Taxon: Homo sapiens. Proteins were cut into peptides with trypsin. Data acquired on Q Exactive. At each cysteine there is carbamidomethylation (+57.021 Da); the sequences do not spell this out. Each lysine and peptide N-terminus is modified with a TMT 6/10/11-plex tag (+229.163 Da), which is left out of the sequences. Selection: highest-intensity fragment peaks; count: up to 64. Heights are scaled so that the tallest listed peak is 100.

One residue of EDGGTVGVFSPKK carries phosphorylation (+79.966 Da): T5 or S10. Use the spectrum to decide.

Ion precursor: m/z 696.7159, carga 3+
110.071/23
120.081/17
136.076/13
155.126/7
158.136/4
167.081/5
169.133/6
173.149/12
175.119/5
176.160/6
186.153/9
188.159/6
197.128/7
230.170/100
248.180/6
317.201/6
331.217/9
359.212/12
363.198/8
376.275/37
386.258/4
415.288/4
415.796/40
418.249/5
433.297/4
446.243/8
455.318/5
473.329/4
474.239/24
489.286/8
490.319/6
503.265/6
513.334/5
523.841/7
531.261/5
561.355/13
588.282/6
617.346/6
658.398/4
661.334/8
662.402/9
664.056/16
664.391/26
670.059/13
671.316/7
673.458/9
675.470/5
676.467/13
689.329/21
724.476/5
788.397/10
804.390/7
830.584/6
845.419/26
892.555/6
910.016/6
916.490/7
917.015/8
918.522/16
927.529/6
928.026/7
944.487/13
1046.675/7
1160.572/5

The location is S10: EDGGTVGVFS(ph)PKK. When tested against b5 at 689.329, b7 at 845.419 and b8 at 944.487, the placement at S10 holds and the placement at T5 does not.

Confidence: 0.99
Interpreted peaks: 120.08 [imm(F)] | 230.17 [tag ion] | 331.22 [a1] | 359.21 [b1] | 376.28 [y1] | 415.80 [y3++] | 446.24 [a2] | 474.24 [b2] | 503.27 [a3] | 523.84 [y5-H3PO4++] | 531.26 [b3] | 588.28 [b4] | 661.33 [a5] | 664.06 [precursor-H3PO4+++] | 664.39 [precursor-H3PO4+++ iso1] | 671.32 [b5-H2O] | 689.33 [b5] | 788.40 [b6] | 830.58 [y3] | 845.42 [b7] | 916.49 [a8] | 944.49 [b8] | 1046.68 [y5-H3PO4] | 1160.57 [b10-H3PO4]